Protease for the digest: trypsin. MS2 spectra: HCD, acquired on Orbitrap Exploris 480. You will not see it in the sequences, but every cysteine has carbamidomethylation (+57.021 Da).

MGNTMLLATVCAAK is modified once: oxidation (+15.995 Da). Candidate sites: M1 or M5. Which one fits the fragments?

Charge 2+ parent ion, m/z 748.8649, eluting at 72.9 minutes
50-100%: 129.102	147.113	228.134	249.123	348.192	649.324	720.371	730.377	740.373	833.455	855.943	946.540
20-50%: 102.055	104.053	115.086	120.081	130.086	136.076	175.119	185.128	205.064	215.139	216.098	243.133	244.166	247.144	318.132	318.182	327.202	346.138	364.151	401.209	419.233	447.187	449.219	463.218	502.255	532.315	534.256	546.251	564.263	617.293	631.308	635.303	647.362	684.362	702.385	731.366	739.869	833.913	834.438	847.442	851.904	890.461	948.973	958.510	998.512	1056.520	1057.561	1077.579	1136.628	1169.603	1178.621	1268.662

The answer is M1, corresponding to M[Oxidation]GNTMLLATVCAAK. Ion(s) b2 at 205.064, y10 at 1077.579 and y11 at 1178.621: match for M1, no match for M5.

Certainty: firm
Ion assignments: 104.053 imm M, 129.102 y1-H2O, 130.086 y1-NH3, 147.113 y1, 205.064 b2, 449.219 y4, 720.371 y7, 833.455 y8, 946.540 y9, 1077.579 y10, 1178.621 y11